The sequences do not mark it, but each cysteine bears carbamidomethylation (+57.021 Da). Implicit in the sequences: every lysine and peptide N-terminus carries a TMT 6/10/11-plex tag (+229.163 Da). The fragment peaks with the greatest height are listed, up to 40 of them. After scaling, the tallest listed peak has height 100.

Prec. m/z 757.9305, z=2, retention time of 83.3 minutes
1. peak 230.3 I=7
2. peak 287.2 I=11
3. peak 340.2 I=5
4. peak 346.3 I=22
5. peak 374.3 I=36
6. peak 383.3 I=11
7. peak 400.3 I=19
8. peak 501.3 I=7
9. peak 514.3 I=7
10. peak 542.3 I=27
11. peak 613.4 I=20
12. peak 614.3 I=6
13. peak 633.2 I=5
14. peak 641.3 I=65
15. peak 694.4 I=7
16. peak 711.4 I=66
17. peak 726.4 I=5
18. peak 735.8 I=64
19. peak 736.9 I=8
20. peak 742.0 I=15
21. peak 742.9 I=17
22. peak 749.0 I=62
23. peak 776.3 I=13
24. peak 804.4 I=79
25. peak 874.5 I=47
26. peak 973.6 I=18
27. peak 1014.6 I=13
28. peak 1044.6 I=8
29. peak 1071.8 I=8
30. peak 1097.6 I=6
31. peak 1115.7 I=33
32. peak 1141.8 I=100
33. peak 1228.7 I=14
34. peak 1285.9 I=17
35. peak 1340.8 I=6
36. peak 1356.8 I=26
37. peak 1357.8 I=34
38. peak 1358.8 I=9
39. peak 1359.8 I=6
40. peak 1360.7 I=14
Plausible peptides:
#1 GSPAVYPLTPAGR - 99%
Modifications: only the fixed ones
Cleavages seen: 9 of 12
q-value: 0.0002
Species: Paratrimastix pyriformis
Measured neutral mass: 1513.846 Da
Order not fixed by the main ion series: P7-L8, P10-G12
Peak annotations:
1. peak 230.3 I=7 (?)
2. peak 287.2 I=11 (b1)
3. peak 340.2 I=5 (?)
4. peak 346.3 I=22 (a2)
5. peak 374.3 I=36 (b2)
6. peak 383.3 I=11 (y4-NH3)
7. peak 400.3 I=19 (y4)
8. peak 501.3 I=7 (y5)
9. peak 514.3 I=7 (?)
10. peak 542.3 I=27 (b4)
11. peak 613.4 I=20 (a5)
12. peak 614.3 I=6 (?)
13. peak 633.2 I=5 (?)
14. peak 641.3 I=65 (b5)
15. peak 694.4 I=7 (y7-NH3)
16. peak 711.4 I=66 (y7)
17. peak 726.4 I=5 (?)
18. peak 735.8 I=64 (?)
19. peak 736.9 I=8 (?)
20. peak 742.0 I=15 (?)
21. peak 742.9 I=17 (?)
22. peak 749.0 I=62 (precursor-H2O^2+)
23. peak 776.3 I=13 (?)
24. peak 804.4 I=79 (b6)
25. peak 874.5 I=47 (y8)
26. peak 973.6 I=18 (y9)
27. peak 1014.6 I=13 (b8)
28. peak 1044.6 I=8 (y10)
29. peak 1071.8 I=8 (?)
30. peak 1097.6 I=6 (b9-H2O)
31. peak 1115.7 I=33 (b9)
32. peak 1141.8 I=100 (y11)
33. peak 1228.7 I=14 (y12)
34. peak 1285.9 I=17 (?)
35. peak 1340.8 I=6 (b12)
36. peak 1356.8 I=26 (?)
37. peak 1357.8 I=34 (?)
38. peak 1358.8 I=9 (?)
39. peak 1359.8 I=6 (?)
40. peak 1360.7 I=14 (?)

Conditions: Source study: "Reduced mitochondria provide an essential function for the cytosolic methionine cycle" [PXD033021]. The sample was obtained from Paratrimastix pyriformis. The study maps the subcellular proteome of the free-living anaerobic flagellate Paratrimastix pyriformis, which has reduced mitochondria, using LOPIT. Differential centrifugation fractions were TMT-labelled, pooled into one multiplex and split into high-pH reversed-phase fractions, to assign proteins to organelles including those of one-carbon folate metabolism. Digestion: trypsin. The fragmentation method was CID, and the measurements were made on Orbitrap Fusion. MS2 resolution: low (0.5 m/z tolerance).